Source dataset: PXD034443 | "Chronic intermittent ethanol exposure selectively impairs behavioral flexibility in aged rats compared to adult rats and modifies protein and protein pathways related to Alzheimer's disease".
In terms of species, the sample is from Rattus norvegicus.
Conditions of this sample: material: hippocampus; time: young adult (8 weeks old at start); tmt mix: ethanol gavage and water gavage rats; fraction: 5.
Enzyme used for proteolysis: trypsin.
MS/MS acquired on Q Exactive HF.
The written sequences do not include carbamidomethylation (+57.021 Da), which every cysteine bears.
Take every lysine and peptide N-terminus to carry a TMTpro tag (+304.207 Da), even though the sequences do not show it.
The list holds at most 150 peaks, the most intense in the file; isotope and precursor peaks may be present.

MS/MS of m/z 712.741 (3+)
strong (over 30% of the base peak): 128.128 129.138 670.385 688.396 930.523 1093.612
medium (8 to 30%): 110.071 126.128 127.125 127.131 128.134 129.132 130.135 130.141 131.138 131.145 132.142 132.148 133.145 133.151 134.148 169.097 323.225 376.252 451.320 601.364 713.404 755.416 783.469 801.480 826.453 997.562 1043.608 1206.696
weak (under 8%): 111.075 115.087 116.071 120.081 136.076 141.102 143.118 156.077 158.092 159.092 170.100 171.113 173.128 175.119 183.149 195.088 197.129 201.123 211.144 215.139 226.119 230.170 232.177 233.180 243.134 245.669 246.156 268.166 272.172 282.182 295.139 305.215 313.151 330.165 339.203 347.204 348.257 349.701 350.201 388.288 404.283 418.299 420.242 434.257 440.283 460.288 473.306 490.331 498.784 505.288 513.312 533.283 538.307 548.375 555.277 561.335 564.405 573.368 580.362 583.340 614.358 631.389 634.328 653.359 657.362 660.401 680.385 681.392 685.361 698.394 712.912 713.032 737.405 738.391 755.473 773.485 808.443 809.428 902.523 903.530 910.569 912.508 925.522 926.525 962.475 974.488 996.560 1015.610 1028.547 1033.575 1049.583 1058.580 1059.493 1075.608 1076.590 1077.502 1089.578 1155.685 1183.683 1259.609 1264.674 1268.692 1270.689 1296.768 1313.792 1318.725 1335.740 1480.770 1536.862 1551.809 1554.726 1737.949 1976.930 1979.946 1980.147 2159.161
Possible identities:
  APQSIELPAVAGHTLTAR [99%]
Modified residues: only the fixed ones | Theoretical neutral mass: 2135.2023 Da | Bonds covered: 17 of 17 | Observed mass: 2135.201 Da
What each peak is: 1093.61 y11+; 670.39 b4-H2O+; 688.40 b4+; 930.52 b6+; 128.13 tag reporter; 129.14 tag reporter; 826.45 y8+; 127.13 tag reporter; 126.13 tag reporter; 130.14 tag reporter; 376.25 b1+; 128.13 tag reporter; 131.15 tag reporter; 129.13 tag reporter; 133.15 tag reporter; 127.13 tag reporter; 131.14 tag reporter; 130.14 tag reporter; 132.15 tag reporter; 133.15 tag reporter; 134.15 tag reporter; 132.14 tag reporter; 601.36 b3+; 755.42 y7+; 110.07 imm. H; 801.48 b5+; 1043.61 b7+; 1206.70 y12+; 783.47 b5-H2O+; 169.10 internal-PA; 925.52 y9+; 1335.74 y13+; 926.53 y9+ M+1; 561.34 y5+; 175.12 y1+; 305.22 cleaved tag; 1076.59 y11-NH3+; 141.10 internal-PA-CO; 996.56 y10+; 268.17 internal-PAV; 698.39 y6+; 348.26 a1+; 173.13 internal-SI-CO; 773.49 a5+; 226.12 internal-PQ; 573.37 a3+; 660.40 a4+; 201.12 internal-SI; 243.13 internal-IE; 295.14 internal-PQS-H2O; 555.28 internal-PQSIE; 215.14 internal-TL; 313.15 internal-PQS; 330.17 internal-SIE; 460.29 y4+; 1015.61 a7+; 533.28 internal-PAVAGH; 808.44 y8-H2O+; 183.15 internal-LP-CO; 339.20 internal-PAVA; 143.12 internal-AV-CO; 737.41 y7-H2O+; 738.39 y7-NH3+; 170.10 internal-PA M+1; 680.39 y6-H2O+; 809.43 y8-NH3+; 347.20 y3+; 211.14 internal-LP; 246.16 y2+; 1075.61 y11-H2O+; 111.08 imm. H M+1; 473.31 b2+; 538.31 y11-H2O++; 902.52 a6+; 282.18 internal-LPA; 195.09 internal-GH; 912.51 b6-H2O+; 197.13 internal-TL-H2O; 498.78 y10++; 158.09 y1-NH3+; 171.11 internal-AV; 349.70 y6++